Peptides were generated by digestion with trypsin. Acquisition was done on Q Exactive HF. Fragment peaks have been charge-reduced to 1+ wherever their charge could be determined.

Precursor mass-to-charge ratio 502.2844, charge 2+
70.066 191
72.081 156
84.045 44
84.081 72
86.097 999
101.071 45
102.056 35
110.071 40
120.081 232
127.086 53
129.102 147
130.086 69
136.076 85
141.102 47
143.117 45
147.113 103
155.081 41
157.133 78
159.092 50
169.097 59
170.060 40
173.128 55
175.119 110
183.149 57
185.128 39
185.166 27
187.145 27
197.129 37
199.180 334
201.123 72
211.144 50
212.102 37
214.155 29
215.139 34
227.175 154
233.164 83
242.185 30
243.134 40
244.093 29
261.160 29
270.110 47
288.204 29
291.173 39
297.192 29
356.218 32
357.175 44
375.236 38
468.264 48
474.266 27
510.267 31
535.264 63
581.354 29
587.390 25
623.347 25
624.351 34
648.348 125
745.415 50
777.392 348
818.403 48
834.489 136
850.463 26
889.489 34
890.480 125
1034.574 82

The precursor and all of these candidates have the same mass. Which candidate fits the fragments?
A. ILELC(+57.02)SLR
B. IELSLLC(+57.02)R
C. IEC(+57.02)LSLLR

Candidate A: ILELC(+57.02)SLR. Series b and y, matched ions: 9 for A, 5 for B and 4 for C.

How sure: near certain
Peak labels: 175.12: y1; 288.20: y2; 375.24: y3; 535.26: y4; 648.35: y5; 777.39: y6; 890.48: y7; 227.18: b2; 356.22: b3; 199.18: a2; 173.13: internal-SL-CO; 201.12: internal-SL; 215.14: internal-LE-CO; 243.13: internal-LE; 84.05: Imm-E-H2O; 86.10: Imm-L/I; 102.06: Imm-E